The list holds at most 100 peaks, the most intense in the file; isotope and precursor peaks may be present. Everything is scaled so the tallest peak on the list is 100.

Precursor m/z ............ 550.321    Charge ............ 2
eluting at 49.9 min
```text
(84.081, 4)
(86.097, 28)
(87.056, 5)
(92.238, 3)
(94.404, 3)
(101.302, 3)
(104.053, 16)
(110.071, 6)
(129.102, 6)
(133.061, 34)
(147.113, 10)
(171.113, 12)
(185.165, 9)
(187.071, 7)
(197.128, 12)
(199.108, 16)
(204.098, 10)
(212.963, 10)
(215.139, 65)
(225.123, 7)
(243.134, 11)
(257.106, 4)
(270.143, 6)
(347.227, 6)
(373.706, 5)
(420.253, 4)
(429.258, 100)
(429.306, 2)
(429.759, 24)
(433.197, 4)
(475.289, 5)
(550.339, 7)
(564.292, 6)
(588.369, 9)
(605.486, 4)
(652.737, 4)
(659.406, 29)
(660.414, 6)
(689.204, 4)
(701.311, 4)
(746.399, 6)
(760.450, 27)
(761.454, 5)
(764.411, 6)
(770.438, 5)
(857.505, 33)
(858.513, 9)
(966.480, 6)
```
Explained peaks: imm. K-NH3 at 84.08 | imm. L/I at 86.10 | y1-H2O at 129.10 | y1 at 147.11 | int PT-CO at 171.11 | int PT at 199.11 | a2 at 215.14 | b2-H2O at 225.12 | b2 at 243.13 | int PTA at 270.14 | y3 at 347.23 | y8-H2O²⁺ at 420.25 | y8²⁺ at 429.26 | y8²⁺+i at 429.76 | y4 at 475.29 | y5 at 588.37 | y6 at 659.41 | y6+i at 660.41 | y7 at 760.45 | y7+i at 761.45 | y8 at 857.51 | y8+i at 858.51
Proposed peptide: EIPTAIQSLK
P(correct): 99%
PTMs: none | Chemical formula: C49H86N12O16 | Theoretical neutral mass: 1098.6285 Da | Explained intensity: 69% | Bonds covered: 7 of 9

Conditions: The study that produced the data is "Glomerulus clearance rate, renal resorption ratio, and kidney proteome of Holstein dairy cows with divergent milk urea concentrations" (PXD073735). The origin of the sample is Bos taurus. Sample details: strain: German Holstein; material: kidney cortex and medulla; medium: total mixed ration, 15% crude protein. The proteins had been digested by trypsin. What were the spectra measured on? Q Exactive HF.